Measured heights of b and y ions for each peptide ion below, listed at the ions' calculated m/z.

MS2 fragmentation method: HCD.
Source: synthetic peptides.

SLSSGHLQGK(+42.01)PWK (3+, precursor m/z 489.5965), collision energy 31
(147.113 9) [y1]
(201.123 20) [b2]
(333.192 7) [y2]
(430.245 36) [y3]
(518.290 16) [y8²⁺]
(546.801 12) [y9²⁺]
(590.317 15) [y10²⁺]
(600.350 2) [y4]
(633.833 100) [y11²⁺]
(657.372 16) [y5]
(660.838 5) [b12²⁺]
(690.375 4) [y12²⁺]
(785.430 17) [y6]
(898.515 20) [y7]

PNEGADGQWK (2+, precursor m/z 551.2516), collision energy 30
(147.113 23) [y1]
(212.103 70) [b2]
(333.192 30) [y2]
(341.146 32) [b3]
(398.167 5) [b4]
(461.251 2) [y3]
(469.204 6) [b5]
(502.725 3) [y9²⁺]
(518.272 43) [y4]
(584.231 10) [b6]
(633.299 31) [y5]
(641.253 2) [b7]
(704.336 19) [y6]
(761.358 76) [y7]
(769.311 9) [b8]
(890.400 75) [y8]
(1004.443 100) [y9]

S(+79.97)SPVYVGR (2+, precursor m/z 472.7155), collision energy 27
(175.119 2) [y1]
(232.140 7) [y2]
(255.038 1) [b2]
(331.209 11) [y3]
(345.700 100) [y6²⁺]
(389.216 4) [y7²⁺]
(494.272 45) [y4]
(593.341 65) [y5]
(690.393 30) [y6]
(777.425 3) [y7]

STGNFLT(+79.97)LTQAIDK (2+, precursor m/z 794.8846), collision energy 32
(147.113 37) [y1]
(189.087 35) [b2]
(262.140 63) [y2]
(360.151 21) [b4]
(375.224 31) [y3]
(446.261 41) [y4]
(507.220 31) [b5]
(574.320 35) [y5]
(675.367 100) [y6]
(788.451 56) [y7]
(969.465 28) [y8]
(1082.549 17) [y9]
(1229.618 13) [y10]

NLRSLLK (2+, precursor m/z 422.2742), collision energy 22
(147.113 58) [y1]
(228.134 3) [b2]
(260.197 11) [y2]
(292.679 3) [b5²⁺]
(349.221 2) [b6²⁺]
(365.253 3) [y6²⁺]
(384.235 5) [b3]
(460.313 2) [y4]
(471.267 2) [b4]
(584.352 36) [b5]
(616.414 8) [y5]
(697.436 100) [b6]

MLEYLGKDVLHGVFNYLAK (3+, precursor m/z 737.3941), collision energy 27
(147.113 20) [y1]
(218.150 30) [y2]
(245.132 60) [b2]
(374.174 50) [b3]
(524.782 60) [y9²⁺]
(537.238 30) [b4]
(650.342 60) [b11²⁺]
(728.387 50) [b13²⁺]
(780.930 70) [y14²⁺]
(835.438 20) [b7]
(837.472 80) [y15²⁺]
(911.499 80) [y8]
(919.004 70) [y16²⁺]
(940.474 40) [b16²⁺]
(983.525 100) [y17²⁺]
(1040.067 20) [y18²⁺]
(1048.557 40) [y9]
(1049.534 40) [b9]

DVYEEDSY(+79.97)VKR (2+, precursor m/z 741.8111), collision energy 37
(175.119 59) [y1]
(215.103 51) [b2]
(303.214 19) [y2]
(366.676 8) [y5²⁺]
(378.166 14) [b3]
(402.282 16) [y3]
(424.189 10) [y6²⁺]
(488.710 6) [y7²⁺]
(507.209 3) [b4]
(553.232 5) [y8²⁺]
(634.763 8) [y9²⁺]
(645.312 21) [y4]
(684.298 3) [y10²⁺]
(732.344 100) [y5]
(847.371 89) [y6]
(976.414 81) [y7]
(1105.456 45) [y8]
(1268.520 45) [y9]
(1308.503 4) [b10]

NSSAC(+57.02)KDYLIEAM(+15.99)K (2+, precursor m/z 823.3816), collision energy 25
(147.113 52) [y1]
(202.082 34) [b2]
(294.148 100) [y2]
(365.185 95) [y3]
(494.228 95) [y4]
(607.312 80) [y5]
(643.810 38) [y10²⁺]
(679.328 36) [y11²⁺]
(722.844 88) [y12²⁺]
(763.304 55) [b7]
(766.360 36) [y13²⁺]
(998.486 58) [y8]
(1039.451 71) [b9]
(1126.581 37) [y9]
(1152.535 81) [b10]
(1281.578 70) [b11]
(1286.612 50) [y10]
(1352.615 35) [b12]

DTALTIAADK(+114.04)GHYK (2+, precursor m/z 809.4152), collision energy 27
(147.113 4) [y1]
(217.082 7) [b2]
(288.119 39) [b3]
(310.176 9) [y2]
(401.203 24) [b4]
(447.235 6) [y3]
(502.251 36) [b5]
(504.257 13) [y4]
(558.793 6) [y9²⁺]
(609.317 18) [y10²⁺]
(615.335 4) [b6]
(665.859 13) [y11²⁺]
(686.372 7) [b7]
(701.378 10) [y12²⁺]
(746.394 24) [y5]
(751.902 5) [y13²⁺]
(757.409 2) [b8]
(861.421 20) [y6]
(932.458 51) [y7]
(1003.496 100) [y8]
(1116.580 54) [y9]
(1217.627 67) [y10]
(1308.654 5) [b12]
(1330.711 7) [y11]
(1401.749 3) [y12]
(1471.718 2) [b13]

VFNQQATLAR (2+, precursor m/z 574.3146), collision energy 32
(175.119 12) [y1]
(246.156 15) [y2]
(247.144 32) [b2]
(359.240 13) [y3]
(361.187 9) [b3]
(394.225 4) [y7²⁺]
(451.246 9) [y8²⁺]
(460.288 29) [y4]
(489.246 5) [b4]
(524.780 7) [y9²⁺]
(531.325 64) [y5]
(617.304 3) [b5]
(659.383 65) [y6]
(787.442 44) [y7]
(901.485 100) [y8]
(902.473 22) [b8]
(1048.553 12) [y9]

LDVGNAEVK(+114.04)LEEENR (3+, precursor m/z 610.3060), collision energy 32
(175.119 14) [y1]
(229.118 63) [b2]
(289.162 22) [y2]
(328.187 6) [b3]
(418.204 18) [y3]
(516.259 17) [y7²⁺]
(547.247 41) [y4]
(565.794 13) [y8²⁺]
(570.288 7) [b6]
(665.833 10) [y10²⁺]
(676.290 90) [y5]
(722.855 6) [y11²⁺]
(751.366 16) [y12²⁺]
(789.374 100) [y6]
(798.399 5) [b8]
(800.900 13) [y13²⁺]
(858.413 6) [y14²⁺]
(1031.512 61) [y7]
(1130.580 38) [y8]
(1259.623 19) [y9]
(1330.660 8) [y10]

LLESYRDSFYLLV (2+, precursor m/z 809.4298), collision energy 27
(118.086 3) [y1]
(227.175 31) [b2]
(231.170 66) [y2]
(344.254 5) [y3]
(356.218 3) [b3]
(482.740 2) [b8²⁺]
(507.318 2) [y4]
(556.275 13) [b9²⁺]
(637.806 57) [b10²⁺]
(694.348 22) [b11²⁺]
(750.890 4) [b12²⁺]
(762.414 3) [b6]
(877.441 2) [b7]
(964.473 4) [b8]
(1012.546 2) [y8]
(1111.542 44) [b9]
(1262.642 5) [y10]
(1274.605 100) [b10]
(1387.689 97) [b11]
(1391.684 8) [y11]
(1500.773 3) [b12]

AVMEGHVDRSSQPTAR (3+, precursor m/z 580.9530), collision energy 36
(171.113 16) [b2]
(175.119 15) [y1]
(444.257 13) [y4]
(451.744 15) [y8²⁺]
(509.257 7) [y9²⁺]
(558.791 20) [y10²⁺]
(627.321 13) [y11²⁺]
(655.832 60) [y12²⁺]
(659.347 2) [y6]
(720.353 43) [y13²⁺]
(746.379 9) [y7]
(748.352 6) [b14²⁺]
(785.873 100) [y14²⁺]
(835.407 8) [y15²⁺]